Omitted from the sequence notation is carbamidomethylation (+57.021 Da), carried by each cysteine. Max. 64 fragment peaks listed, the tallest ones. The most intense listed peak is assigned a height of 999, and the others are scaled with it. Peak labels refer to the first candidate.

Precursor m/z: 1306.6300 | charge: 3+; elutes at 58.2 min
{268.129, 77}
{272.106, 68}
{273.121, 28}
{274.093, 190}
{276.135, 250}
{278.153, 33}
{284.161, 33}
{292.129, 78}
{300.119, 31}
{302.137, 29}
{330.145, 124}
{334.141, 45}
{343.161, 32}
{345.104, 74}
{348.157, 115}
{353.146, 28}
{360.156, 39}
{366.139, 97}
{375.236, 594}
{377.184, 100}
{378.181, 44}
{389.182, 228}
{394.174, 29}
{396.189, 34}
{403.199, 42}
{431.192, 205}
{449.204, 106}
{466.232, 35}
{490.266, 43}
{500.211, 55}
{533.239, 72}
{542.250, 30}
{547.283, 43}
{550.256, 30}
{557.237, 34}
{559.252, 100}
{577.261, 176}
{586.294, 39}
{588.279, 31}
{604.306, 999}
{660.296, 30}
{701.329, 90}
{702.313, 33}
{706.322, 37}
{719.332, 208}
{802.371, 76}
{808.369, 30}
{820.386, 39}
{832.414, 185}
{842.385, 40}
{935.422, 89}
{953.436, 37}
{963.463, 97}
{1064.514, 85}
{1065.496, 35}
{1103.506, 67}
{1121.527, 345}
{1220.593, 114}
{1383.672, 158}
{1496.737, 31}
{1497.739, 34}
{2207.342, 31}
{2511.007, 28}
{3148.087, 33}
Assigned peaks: 375.236 y3 +LSR, 490.266 y4 +D, 547.283 y5 +G, 604.306 y6 +G, 719.332 y7 +D, 832.414 y8 +L, 963.463 y9 +M, 1064.514 y10 +T, 1121.527 y11 +G, 1220.593 y12 +V, 1383.672 y13 +Y, 1496.737 y14 +L, 276.135 b2 +FQ, 377.184 b3 +T, 953.436 b8, 586.294 y6-H2O, 701.329 y7-H2O, 702.313 y7-NH3, 1103.506 y11-H2O, 360.156 b3-NH3, 706.322 b6-H2O, 935.422 b8-H2O, 273.121 int(QGS), 292.129 int(YQ), 302.137 int(TEA), 330.145 int(PSY-H2O), 343.161 int(LDGG), 345.104 int(DGGD), 348.157 int(PSY), 389.182 int(QPY), 403.199 int(GTML), 449.204 int(TPSY), 533.239 int(PYQGS), 577.261 int(PSYTQ), 1497.739 y14 iso1
Proposed sequence: FQTPSYTQPYQGSSVTLSTEAFLYVGTMLDGGDLSR as its M+1 isotope
Conf.: 90%
Alternatives: none
Mods: none
Formula: C174H262N42O59S
Bond coverage: 15 of 35
Protein match: Uromodulin (UMOD, P07911)
Residues: 463-498
Taxon: Homo sapiens
Measured neutral mass: 3916.868 Da (M+1 peak)
Order not fixed by the main ion series: F1-Q2, P4-Q8, P9-F22, L34-R36

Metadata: The material is from Homo sapiens. The technique used to fragment the peptides was HCD.